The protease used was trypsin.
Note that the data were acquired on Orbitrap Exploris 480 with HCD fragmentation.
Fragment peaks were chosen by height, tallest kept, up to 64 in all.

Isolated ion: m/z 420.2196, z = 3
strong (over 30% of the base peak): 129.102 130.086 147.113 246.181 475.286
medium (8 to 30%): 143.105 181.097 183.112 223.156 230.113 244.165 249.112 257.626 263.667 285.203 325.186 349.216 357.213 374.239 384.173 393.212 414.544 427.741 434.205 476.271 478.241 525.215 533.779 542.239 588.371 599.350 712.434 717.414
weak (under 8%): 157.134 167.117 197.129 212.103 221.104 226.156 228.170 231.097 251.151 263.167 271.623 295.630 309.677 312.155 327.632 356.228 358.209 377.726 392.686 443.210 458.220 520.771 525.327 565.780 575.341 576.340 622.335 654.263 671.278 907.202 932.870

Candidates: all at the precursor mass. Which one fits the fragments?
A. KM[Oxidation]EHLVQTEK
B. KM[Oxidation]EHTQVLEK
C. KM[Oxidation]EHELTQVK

C
How many b and y ions does each candidate match? 6 for A, 6 for B and 13 for C.

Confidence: 99%
Fragment annotation:
- 147.113: y1
- 246.181: y2
- 374.239: y3
- 475.286: y4
- 588.371: y5
- 717.414: y6
- 427.741: y7++
- 565.780: y9++
- 542.239: b4
- 271.623: b4++
- 671.278: b5
- 392.686: b6++
- 443.210: b7++
- 129.102: y1-H2O
- 130.086: y1-NH3
- 228.170: y2-H2O
- 356.228: y3-H2O
- 357.213: y3-NH3
- 533.779: y9-CH4SO++
- 478.241: b4-CH4SO
- 525.215: b4-NH3
- 327.632: b5-NH3++
- 384.173: b6-NH3++
- 434.205: b7-H2O++
- 414.544: precursor-NH3+++
- 212.103: internal TQ-H2O
- 230.113: internal TQ